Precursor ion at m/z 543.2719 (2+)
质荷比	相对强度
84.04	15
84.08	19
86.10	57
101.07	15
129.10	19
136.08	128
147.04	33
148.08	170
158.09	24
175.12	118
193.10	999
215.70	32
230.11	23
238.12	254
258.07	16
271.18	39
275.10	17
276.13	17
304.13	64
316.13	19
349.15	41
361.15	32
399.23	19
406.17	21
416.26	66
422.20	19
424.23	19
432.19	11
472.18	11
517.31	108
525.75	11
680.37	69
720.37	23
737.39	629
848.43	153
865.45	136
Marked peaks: 175.12 y1 | 416.26 y4 | 517.31 y5 | 680.37 y6 | 737.39 y7 | 865.45 y8 | 349.15 b2 | 406.17 b3 | 158.09 y1-NH3 | 271.18 y2-NH3 | 399.23 y4-NH3 | 720.37 y7-NH3 | 848.43 y8-NH3 | 424.23 y8-H2O^2+ | 193.10 a1 | 230.11 internal-TGA | 84.04 imm Q-NH3 | 86.10 imm L/I | 101.07 imm Q | 136.08 imm Y
Sequence: (+57.02)-YQGYTGALR
Match confidence: 0.85
Modifications: carbamidomethylation on the N-terminus | Theoretical neutral mass: 1084.5302 Da | Mass error: -0.8 ppm | Intensity explained: 78% | Bond coverage: 6 of 8 | From protein: Lactotransferrin (Ltf, P08071) | Protein positions: 541-549 | Species: Mus musculus | Measured neutral mass: 1084.529 Da

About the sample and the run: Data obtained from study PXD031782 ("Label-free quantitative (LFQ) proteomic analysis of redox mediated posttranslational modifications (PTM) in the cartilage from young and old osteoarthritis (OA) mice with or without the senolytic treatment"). The sample originates from Mus musculus. Sample conditions: strain: C57BL/6; material: knee joint cartilage; health: osteoarthritis (anterior cruciate ligament transection). Protein cleavage by trypsin. Measurements were performed with Q Exactive HF as the instrument.